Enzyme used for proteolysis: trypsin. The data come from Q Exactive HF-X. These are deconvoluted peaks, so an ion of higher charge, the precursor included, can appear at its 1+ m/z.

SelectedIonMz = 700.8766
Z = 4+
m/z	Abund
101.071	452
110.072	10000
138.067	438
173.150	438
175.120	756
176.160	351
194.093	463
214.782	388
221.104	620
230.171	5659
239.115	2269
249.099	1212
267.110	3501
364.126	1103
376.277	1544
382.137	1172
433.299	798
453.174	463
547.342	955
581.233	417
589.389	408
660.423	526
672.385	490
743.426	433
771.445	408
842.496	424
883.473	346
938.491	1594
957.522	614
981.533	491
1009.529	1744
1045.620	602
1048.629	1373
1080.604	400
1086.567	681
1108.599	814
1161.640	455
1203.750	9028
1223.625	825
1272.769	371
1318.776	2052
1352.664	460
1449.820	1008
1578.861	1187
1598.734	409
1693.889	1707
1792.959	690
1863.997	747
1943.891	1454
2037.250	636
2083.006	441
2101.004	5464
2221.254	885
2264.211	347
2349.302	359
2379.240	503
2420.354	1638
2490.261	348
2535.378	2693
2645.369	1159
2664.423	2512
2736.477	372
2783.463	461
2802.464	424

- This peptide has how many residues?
  The peptide has 19 residues.

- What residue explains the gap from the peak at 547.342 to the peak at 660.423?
  Delta = 113.081; match: leucine or isoleucine (L/I) (residue mass 113.084).

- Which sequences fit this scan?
  HEDAQK[TMT6plex]AVDEMNGK[TMT6plex]ELNGK[TMT6plex] (0.99)

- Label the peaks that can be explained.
  376.277,y1
433.299,y2
547.342,y3
660.423,y4
1203.750,y7
267.110,b2
382.137,b3
453.174,b4
581.233,b5
938.491,b6
1009.529,b7
1108.599,b8
1223.625,b9
1352.664,b10
249.099,b2-H2O
364.126,b3-H2O
239.115,a2
981.533,a7
1080.604,a8
672.385,internal DAQK[TMT6plex]
101.071,Q immonium
110.072,H immonium
230.171,tag ion